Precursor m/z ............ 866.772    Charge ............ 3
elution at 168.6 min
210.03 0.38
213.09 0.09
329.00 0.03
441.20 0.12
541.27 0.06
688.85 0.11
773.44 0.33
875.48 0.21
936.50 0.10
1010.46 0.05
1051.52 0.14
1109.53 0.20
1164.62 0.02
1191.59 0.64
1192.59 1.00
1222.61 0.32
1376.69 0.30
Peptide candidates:
- VSGQSTQHQGVLPDIDYPSIIDTK, probability 90%
Mods: none
Calculated monoisotopic mass: 2597.2973 Da
Intensity explained: 41%
Cleavages seen: 7 of 23
Taxon: Pseudomonas putida
Measured neutral mass: 2597.294 Da
Order not shown by the fragments: V1-G10, P13-D14, P18-K24
Labelled peaks:
210.03 0.38 "none"
213.09 0.09 "none"
329.00 0.03 "none"
441.20 0.12 "int. PDID"
541.27 0.06 "none"
688.85 0.11 "y(12)²⁺"
773.44 0.33 "y(7)"
875.48 0.21 "none"
936.50 0.10 "y(8)"
1010.46 0.05 "b(10)"
1051.52 0.14 "y(9)"
1109.53 0.20 "b(11)"
1164.62 0.02 "y(10)"
1191.59 0.64 "none"
1192.59 1.00 "none"
1222.61 0.32 "b(12)"
1376.69 0.30 "y(12)"

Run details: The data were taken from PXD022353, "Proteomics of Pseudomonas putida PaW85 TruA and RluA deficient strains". The sample was prepared from Pseudomonas putida KT2440. Sample conditions: strain: PaW85 (KT2440 isogenic); material: whole cells; genotype: wild type; medium: M9 glucose + casamino acids; time: mid-log phase. The digest was prepared with trypsin. Mass spectrometer used: LTQ Orbitrap XL.